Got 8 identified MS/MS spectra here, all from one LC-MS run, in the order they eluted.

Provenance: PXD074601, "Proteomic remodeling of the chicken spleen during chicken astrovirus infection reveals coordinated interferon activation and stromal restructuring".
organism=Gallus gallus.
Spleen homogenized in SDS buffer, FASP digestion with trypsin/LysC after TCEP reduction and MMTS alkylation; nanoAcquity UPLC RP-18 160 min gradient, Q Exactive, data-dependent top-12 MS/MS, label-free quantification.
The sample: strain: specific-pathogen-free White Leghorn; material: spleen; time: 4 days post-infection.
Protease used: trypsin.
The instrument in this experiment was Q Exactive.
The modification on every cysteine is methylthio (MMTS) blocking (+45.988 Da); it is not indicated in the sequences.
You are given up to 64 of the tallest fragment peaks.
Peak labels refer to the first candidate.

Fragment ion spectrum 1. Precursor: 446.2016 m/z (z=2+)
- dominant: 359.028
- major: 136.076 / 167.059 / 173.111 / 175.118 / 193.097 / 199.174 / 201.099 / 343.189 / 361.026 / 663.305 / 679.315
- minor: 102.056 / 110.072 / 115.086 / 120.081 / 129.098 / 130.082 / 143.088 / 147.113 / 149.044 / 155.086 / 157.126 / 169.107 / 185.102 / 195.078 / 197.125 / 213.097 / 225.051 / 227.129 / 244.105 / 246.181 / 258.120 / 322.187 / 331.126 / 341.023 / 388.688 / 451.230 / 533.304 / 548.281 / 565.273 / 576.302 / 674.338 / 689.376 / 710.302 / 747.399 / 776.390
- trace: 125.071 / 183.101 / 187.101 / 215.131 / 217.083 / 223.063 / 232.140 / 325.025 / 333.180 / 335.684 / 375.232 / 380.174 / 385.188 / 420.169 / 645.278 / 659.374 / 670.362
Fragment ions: 175.118 (y1), 322.187 (y2), 451.230 (y3), 565.273 (y4), 679.315 (y5), 388.688 (y6^2+), 380.174 (y6-17^2+), 195.078 (b2-18), 102.056 (imm(E)), 120.081 (imm(F))
Rank 1: DPNNEFR [90%]

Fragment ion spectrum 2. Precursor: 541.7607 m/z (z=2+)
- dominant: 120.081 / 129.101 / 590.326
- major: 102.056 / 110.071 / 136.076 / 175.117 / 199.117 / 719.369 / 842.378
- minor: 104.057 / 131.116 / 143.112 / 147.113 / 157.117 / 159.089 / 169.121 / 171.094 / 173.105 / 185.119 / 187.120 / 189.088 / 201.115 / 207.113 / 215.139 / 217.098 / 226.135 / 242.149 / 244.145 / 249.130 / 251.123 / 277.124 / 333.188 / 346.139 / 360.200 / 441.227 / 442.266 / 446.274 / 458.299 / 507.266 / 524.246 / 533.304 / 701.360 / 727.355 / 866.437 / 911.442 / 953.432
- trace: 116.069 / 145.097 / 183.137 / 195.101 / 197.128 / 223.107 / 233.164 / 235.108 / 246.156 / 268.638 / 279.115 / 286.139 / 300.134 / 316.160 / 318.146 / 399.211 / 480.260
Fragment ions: 175.117 (y1), 246.156 (y2), 333.188 (y3), 446.274 (y4), 533.304 (y5), 590.326 (y6), 719.369 (y7), 866.437 (y8), 316.160 (y3-17), 701.360 (y7-18), 346.139 (b3-18), 102.056 (a1), 189.088 (a2), 120.081 (imm(F))
Rank 1: ESFEGSISAR [99%]

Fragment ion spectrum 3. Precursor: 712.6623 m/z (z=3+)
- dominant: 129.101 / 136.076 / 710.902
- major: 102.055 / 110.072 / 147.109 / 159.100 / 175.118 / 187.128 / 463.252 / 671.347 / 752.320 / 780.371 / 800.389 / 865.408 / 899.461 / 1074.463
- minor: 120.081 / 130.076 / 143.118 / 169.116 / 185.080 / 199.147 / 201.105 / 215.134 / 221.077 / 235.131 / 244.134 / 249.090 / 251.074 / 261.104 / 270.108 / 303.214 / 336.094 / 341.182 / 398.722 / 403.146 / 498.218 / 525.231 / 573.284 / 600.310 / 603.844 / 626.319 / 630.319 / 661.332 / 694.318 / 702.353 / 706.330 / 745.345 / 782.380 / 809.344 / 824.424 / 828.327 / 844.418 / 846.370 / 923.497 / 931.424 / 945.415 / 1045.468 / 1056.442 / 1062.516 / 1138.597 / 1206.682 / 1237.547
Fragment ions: 463.252 (y5), 600.310 (y6), 671.347 (y7), 800.389 (y8), 899.461 (y9), 1062.516 (y10), 780.371 (y15^2+), 844.418 (y16^2+), 945.415 (b9), 1074.463 (b10), 129.101 (y1-18), 782.380 (y8-18), 1056.442 (b10-18), 102.055 (a1), 270.108 (int PGD), 498.218 (int PGDVE), 110.072 (imm(H)), 136.076 (imm(Y))
Rank 1: ECGIKPGDVEYVEAHGTGTK [90%]

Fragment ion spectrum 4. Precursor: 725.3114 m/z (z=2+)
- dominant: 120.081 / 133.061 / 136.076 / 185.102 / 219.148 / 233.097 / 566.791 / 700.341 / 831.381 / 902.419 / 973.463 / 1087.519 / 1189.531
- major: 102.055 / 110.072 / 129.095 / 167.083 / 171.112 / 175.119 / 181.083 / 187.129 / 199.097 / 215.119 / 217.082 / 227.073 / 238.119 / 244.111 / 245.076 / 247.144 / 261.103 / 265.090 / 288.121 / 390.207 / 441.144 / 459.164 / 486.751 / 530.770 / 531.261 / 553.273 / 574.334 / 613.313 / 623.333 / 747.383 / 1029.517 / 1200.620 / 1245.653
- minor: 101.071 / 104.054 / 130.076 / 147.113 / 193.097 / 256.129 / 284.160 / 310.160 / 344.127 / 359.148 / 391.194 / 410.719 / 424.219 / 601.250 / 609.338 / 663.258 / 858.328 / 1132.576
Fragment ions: 175.119 (y1), 390.207 (y3), 553.273 (y4), 700.341 (y5), 831.381 (y6), 902.419 (y7), 973.463 (y8), 1189.531 (y10), 344.127 (b3-18), 102.055 (a1), 233.097 (a2), 288.121 (int TDA), 104.054 (imm(M)), 120.081 (imm(F)), 136.076 (imm(Y))
Rank 1: EMTDAAMFYTNR [99%]

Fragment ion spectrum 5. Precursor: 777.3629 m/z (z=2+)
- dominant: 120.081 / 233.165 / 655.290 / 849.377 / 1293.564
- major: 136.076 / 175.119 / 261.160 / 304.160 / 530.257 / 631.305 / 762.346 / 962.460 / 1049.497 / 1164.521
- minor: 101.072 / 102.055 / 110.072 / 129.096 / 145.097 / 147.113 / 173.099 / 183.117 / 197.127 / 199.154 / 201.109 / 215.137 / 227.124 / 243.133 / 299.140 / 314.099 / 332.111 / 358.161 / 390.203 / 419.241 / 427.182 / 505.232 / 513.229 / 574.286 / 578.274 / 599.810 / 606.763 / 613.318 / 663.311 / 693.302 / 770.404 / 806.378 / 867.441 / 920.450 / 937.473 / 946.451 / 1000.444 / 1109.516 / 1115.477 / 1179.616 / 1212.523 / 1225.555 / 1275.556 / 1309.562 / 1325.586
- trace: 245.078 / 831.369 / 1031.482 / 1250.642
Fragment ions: 175.119 (y1), 304.160 (y2), 530.257 (y4), 631.305 (y5), 762.346 (y6), 849.377 (y7), 962.460 (y8), 1049.497 (y9), 1164.521 (y10), 1293.564 (y11), 261.160 (b2), 390.203 (b3), 505.232 (b4), 513.229 (y4-17), 831.369 (y7-18), 1031.482 (y9-18), 1275.556 (y11-18), 233.165 (a2), 215.137 (int LE-28), 243.133 (int LE), 245.078 (int ED), 314.099 (int EDS-18), 332.111 (int EDS), 358.161 (int LED), 102.055 (imm(E)), 120.081 (imm(F))
Rank 1: FLEDSLSMTPEER [99%]

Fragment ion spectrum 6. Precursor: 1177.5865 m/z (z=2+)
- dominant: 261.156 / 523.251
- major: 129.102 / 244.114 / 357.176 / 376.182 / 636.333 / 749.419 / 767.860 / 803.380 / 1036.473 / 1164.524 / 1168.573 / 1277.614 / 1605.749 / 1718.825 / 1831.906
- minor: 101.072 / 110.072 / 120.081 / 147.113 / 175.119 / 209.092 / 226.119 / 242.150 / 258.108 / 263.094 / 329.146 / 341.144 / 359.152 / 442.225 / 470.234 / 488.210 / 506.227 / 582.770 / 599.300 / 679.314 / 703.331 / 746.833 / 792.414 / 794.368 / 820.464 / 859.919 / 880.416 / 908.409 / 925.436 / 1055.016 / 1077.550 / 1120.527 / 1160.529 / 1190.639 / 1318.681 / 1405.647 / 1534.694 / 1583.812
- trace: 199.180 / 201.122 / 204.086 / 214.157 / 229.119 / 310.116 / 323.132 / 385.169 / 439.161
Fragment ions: 147.113 (y1), 261.156 (y2), 376.182 (y3), 523.251 (y4), 636.333 (y5), 749.419 (y6), 820.464 (y7), 1077.550 (y9), 1190.639 (y10), 1318.681 (y11), 1583.812 (y13), 792.414 (y13^2+), 229.119 (b2), 357.176 (b3), 599.300 (b5), 908.409 (b8), 1036.473 (b9), 1164.524 (b10), 582.770 (b10^2+), 1277.614 (b11), 1405.647 (b12), 703.331 (b12^2+), 1534.694 (b13), 767.860 (b13^2+), 1605.749 (b14), 803.380 (b14^2+), 1718.825 (b15), 859.919 (b15^2+), 1831.906 (b16), 129.102 (y1-18), 359.152 (y3-17), 506.227 (y4-17), 1055.016 (y18-17^2+), 794.368 (b14-18^2+), 201.122 (a2), 880.416 (a8), 1168.573 (prec-18^2+), 214.157 (int QL-28), 242.150 (int QL), 258.108 (int QE), 310.116 (int GDH), 329.146 (int QEA), 101.072 (imm(Q)), 110.072 (imm(H)), 120.081 (imm(F))
Rank 1: IDQLEGDHQQIQEALIFDNK [99%]

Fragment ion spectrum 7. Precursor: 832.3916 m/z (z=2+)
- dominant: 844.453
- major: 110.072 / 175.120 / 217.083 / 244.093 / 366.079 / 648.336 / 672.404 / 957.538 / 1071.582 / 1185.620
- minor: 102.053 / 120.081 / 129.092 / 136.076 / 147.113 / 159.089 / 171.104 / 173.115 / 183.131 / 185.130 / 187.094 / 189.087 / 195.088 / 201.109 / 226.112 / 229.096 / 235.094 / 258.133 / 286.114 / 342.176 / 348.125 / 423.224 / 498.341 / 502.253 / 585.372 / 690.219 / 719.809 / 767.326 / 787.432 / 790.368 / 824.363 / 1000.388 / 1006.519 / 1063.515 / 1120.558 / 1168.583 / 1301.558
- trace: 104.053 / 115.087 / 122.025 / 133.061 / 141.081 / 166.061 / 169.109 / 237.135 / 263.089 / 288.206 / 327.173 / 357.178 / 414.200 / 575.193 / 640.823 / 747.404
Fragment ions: 175.120 (y1), 288.206 (y2), 498.341 (y4), 585.372 (y5), 672.404 (y6), 787.432 (y7), 844.453 (y8), 957.538 (y9), 1071.582 (y10), 1185.620 (y11), 217.083 (b2), 366.079 (b3), 575.193 (b5-18), 690.219 (b6-17), 189.087 (a2), 235.094 (int CL-28), 263.089 (int CL), 342.176 (int LNN)
Rank 1: SECLNNIGDSSPLIR [99%]

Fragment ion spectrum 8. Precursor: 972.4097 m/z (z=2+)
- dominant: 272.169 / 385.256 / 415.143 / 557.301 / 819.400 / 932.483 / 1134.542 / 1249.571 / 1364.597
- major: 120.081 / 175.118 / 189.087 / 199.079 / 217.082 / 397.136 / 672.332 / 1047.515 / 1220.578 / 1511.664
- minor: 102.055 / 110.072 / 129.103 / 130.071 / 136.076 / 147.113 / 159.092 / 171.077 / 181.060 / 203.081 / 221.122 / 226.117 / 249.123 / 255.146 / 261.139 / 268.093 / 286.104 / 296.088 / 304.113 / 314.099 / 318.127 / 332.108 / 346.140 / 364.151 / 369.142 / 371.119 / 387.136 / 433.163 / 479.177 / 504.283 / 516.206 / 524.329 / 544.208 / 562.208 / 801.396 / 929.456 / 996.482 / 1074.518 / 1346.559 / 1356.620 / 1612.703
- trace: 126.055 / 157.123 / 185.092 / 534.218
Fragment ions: 175.118 (y1), 272.169 (y2), 385.256 (y3), 557.301 (y5), 672.332 (y6), 819.400 (y7), 932.483 (y8), 1047.515 (y9), 1134.542 (y10), 1249.571 (y11), 1364.597 (y12), 1511.664 (y13), 1612.703 (y14), 217.082 (b2), 332.108 (b3), 255.146 (y2-17), 801.396 (y7-18), 314.099 (b3-18), 415.143 (b4-18), 562.208 (b5-18), 102.055 (a1), 189.087 (a2), 304.113 (a3), 249.123 (int TF), 346.140 (int DTF-18), 364.151 (int DTF), 479.177 (int DTFD), 120.081 (imm(F))
Rank 1: ESDTFDDSDLFDGDLPR [99%]